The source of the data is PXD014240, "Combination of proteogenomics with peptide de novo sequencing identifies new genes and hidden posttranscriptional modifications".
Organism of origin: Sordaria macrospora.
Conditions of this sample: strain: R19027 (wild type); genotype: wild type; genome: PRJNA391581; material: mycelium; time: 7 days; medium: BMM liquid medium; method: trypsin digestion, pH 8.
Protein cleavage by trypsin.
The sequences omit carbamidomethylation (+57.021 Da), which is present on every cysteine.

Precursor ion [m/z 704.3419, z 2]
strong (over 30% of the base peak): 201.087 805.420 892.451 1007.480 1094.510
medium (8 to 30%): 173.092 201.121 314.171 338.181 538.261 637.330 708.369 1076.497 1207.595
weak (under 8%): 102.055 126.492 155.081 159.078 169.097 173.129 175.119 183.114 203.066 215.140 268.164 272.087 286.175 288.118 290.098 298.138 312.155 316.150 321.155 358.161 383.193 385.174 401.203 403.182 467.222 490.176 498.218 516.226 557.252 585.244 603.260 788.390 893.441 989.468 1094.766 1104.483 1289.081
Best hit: AELSDSPAVAEYR (confidence 0.99)
Formula: C60H94N16O23 | Monoisotopic mass: 1406.6678 Da | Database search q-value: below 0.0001 | Organism: Sordaria macrospora | Residues whose order the peaks leave open: A1-E2
Fragment assignments: 175.12 [y1]; 338.18 [y2]; 467.22 [y3]; 538.26 [y4]; 637.33 [y5]; 708.37 [y6]; 805.42 [y7]; 892.45 [y8]; 1007.48 [y9]; 1094.51 [y10]; 1207.60 [y11]; 201.09 [b2]; 314.17 [b3]; 401.20 [b4]; 516.23 [b5]; 603.26 [b6]; 321.16 [y2-17]; 788.39 [y7-17]; 989.47 [y9-18]; 1076.50 [y10-18]; 383.19 [b4-18]; 498.22 [b5-18]; 173.09 [a2]; 286.18 [a3]; 169.10 [internal PA]; 173.13 [internal LS-28]; 183.11 [internal LS-18]; 201.12 [internal LS]; 203.07 [internal SD]; 268.16 [internal PAV]; 272.09 [internal SDS-18]; 290.10 [internal SDS]; 298.14 [internal LSD-18]; 316.15 [internal LSD]; 403.18 [internal LSDS]; 102.06 [immonium E]